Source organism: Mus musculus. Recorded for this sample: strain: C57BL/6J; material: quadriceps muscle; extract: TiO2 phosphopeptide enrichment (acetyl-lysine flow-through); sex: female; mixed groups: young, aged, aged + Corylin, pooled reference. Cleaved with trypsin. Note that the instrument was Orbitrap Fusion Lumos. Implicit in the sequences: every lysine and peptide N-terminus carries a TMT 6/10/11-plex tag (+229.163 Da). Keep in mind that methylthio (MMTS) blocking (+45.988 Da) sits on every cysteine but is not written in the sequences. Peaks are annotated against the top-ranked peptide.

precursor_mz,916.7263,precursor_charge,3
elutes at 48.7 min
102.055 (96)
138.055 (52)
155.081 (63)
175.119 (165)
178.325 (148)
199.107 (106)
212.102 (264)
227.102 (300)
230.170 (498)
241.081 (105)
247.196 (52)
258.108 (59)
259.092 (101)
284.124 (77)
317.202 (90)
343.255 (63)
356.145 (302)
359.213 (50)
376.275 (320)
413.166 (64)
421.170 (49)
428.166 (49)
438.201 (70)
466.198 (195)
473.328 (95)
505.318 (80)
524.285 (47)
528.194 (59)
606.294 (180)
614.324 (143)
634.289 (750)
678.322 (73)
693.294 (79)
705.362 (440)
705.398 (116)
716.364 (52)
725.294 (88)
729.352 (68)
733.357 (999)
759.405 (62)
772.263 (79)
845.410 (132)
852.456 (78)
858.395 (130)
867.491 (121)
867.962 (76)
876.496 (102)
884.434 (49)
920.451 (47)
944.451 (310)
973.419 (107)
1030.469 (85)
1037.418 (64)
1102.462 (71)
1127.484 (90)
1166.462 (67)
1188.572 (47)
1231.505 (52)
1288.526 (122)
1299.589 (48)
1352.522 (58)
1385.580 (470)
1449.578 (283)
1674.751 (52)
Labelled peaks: imm E at 102.06, y1 at 175.12, tag ion at 230.17, int(EPG) at 284.12, b1 at 317.20, int(PEE) at 356.15, int(EEPG) at 413.17, a2 at 438.20, b2 at 466.20, int(PGEED) at 528.19, a4 at 606.29, y5-CH4SO at 614.32, b4 at 634.29, y5 at 678.32, y12-CH4SO^2 at 693.29, a5 at 705.36, y12^2 at 725.29, y6-CH4SO at 729.35, b5 at 733.36, y7-CH4SO at 858.40, b7 at 944.45, y8-CH4SO at 973.42, y8 at 1037.42, y9-CH4SO at 1102.46, y9 at 1166.46, y10-CH4SO at 1231.51, y11-CH4SO at 1288.53, b10 at 1299.59, y11 at 1352.52, y12-CH4SO at 1385.58, y12 at 1449.58
Potential peptides:
#1 SCPAVPNPEEPGEEDEDVQM[+15.9949]ER: confident
Mods: oxidation on M20 | Calculated monoisotopic mass: 2747.1564 Da | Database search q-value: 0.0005 | Protein match: ATP-binding cassette sub-family A member 9 (Abca9, Q8K449) | Position in protein: 1243-1264 | Observed mass: 2747.157 Da